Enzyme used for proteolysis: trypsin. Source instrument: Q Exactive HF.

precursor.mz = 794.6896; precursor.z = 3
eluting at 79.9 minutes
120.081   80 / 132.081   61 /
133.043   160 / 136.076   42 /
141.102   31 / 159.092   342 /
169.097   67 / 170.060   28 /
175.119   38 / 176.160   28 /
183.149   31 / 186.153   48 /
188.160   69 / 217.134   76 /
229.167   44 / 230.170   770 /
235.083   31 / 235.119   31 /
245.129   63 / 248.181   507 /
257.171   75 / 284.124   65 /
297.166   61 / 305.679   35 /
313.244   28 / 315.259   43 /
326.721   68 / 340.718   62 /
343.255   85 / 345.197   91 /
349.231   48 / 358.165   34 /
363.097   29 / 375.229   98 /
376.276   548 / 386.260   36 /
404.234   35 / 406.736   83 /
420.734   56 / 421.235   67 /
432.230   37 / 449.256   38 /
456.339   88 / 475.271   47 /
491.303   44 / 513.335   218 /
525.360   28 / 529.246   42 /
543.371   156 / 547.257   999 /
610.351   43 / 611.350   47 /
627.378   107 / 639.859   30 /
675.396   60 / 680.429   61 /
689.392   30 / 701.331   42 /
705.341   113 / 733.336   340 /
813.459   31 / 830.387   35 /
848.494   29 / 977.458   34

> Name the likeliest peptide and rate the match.
(+229.16)-DSDWPFC(+57.02)SDDDWNHK(+229.16)
Estimated confidence: secure, 99%

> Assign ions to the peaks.
120.081 is immonium F, 133.043 is immonium C(cam), 159.092 is immonium W, 217.134 is internal PF-CO, 230.170 is whole tag, 245.129 is internal PF, 257.171 is y2++, 305.679 is y3-NH3++, 345.197 is b1, 363.097 is internal C(+57.02)SD, 376.276 is y1, 404.234 is a2, 432.230 is b2, 513.335 is y2, 529.246 is b3-H2O, 547.257 is b3, 610.351 is y3-NH3, 627.378 is y3, 705.341 is a4, 733.336 is b4, 813.459 is y4, 830.387 is b5, 977.458 is b6